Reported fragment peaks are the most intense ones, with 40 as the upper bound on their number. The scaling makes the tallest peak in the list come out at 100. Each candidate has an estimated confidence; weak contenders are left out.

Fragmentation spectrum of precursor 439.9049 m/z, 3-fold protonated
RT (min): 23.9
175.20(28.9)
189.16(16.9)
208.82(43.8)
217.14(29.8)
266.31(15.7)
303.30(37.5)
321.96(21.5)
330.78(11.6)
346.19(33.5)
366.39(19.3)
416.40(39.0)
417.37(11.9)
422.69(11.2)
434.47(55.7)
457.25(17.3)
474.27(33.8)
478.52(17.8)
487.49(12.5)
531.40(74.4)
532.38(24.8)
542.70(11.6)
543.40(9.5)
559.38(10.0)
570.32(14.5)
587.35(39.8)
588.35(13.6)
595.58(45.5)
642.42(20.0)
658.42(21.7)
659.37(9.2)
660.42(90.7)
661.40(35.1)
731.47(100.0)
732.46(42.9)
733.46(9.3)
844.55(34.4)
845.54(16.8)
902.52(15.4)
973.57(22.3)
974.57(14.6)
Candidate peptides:
  KSEELAEDIKR - 0.99
Formula: C55H96N16O21; Explained intensity: 83%; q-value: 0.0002; Order not shown by the fragments: S2-E3
Peak labels: 175.20 = y1, 208.82 = y3²⁺, 266.31 = y4²⁺, 303.30 = y2, 330.78 = y5²⁺, 366.39 = y6²⁺, 416.40 = y3, 417.37 = y3 isotope, 422.69 = y7²⁺, 457.25 = b4-NH3, 474.27 = b4, 478.52 = y8-H2O²⁺, 487.49 = y8²⁺, 531.40 = y4, 532.38 = y4 isotope, 570.32 = b5-NH3, 587.35 = b5, 588.35 = b5 isotope, 595.58 = y10²⁺, 642.42 = y5-H2O, 658.42 = b6, 659.37 = b6 isotope, 660.42 = y5, 661.40 = y5 isotope, 731.47 = y6, 732.46 = y6 isotope, 844.55 = y7, 845.54 = y7 isotope, 902.52 = b8, 973.57 = y8, 974.57 = y8 isotope

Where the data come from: The sample: organism: enrichment culture (Acetobacterium wieringae and Comamonas sp.); material: cells; medium: H2/bicarbonate minimal medium; treatment: no isoprene; time: 10 days. Cleavage enzyme: trypsin. Mass spectrometer Orbitrap Fusion Lumos, fragmentation HCD. Low-resolution MS/MS; allow 0.5 m/z on fragment masses.